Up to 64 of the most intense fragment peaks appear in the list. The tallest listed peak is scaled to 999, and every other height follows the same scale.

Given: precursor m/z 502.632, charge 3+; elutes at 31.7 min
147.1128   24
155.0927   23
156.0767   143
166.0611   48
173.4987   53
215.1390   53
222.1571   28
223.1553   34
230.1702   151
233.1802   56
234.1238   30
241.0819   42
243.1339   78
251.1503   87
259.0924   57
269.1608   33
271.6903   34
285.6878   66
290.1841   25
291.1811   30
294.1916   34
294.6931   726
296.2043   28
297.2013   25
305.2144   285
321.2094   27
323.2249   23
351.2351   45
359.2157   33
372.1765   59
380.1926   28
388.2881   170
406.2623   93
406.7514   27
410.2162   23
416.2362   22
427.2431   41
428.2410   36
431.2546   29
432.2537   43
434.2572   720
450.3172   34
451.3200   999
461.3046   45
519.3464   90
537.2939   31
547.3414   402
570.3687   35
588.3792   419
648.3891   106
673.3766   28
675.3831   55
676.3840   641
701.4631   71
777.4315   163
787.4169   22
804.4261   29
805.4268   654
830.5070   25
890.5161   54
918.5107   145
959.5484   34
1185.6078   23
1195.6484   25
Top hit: (+304.21)-EIEELHK(+304.21), 0.95
Molecular formula: C55[13C]14H114N12[15N]4O20; Share of listed intensity explained: 80%; Bond coverage: 6 of 6; Protein: Calcium release-activated calcium modulator 2 protein (Orai2, B2ZDP9); Species: Rattus norvegicus; Stretches of unproven order: none
Identified fragments: internal IE-CO (215.1390) | internal LH-CO (223.1553) | internal EE-H2O (241.0819) | internal IE (243.1339) | internal LH (251.1503) | internal EE (259.0924) | y2++ (294.6931) | cleaved tag (305.2144) | y3++ (351.2351) | internal IEE (372.1765) | internal ELH (380.1926) | a1 (406.2623) | y4-H2O++ (406.7514) | b1 (434.2572) | y1 (451.3200) | a2 (519.3464) | b2 (547.3414) | y2-H2O (570.3687) | y2 (588.3792) | a3 (648.3891) | b3 (676.3840) | y3 (701.4631) | a4 (777.4315) | b4-H2O (787.4169) | b4 (805.4268) | y4 (830.5070) | a5 (890.5161) | b5 (918.5107) | y5 (959.5484)

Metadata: Sample species: Rattus norvegicus. Experimental condition: material: whole brain. enzyme=trypsin. Tandem mass spectra were obtained on Orbitrap Fusion by means of HCD fragmentation.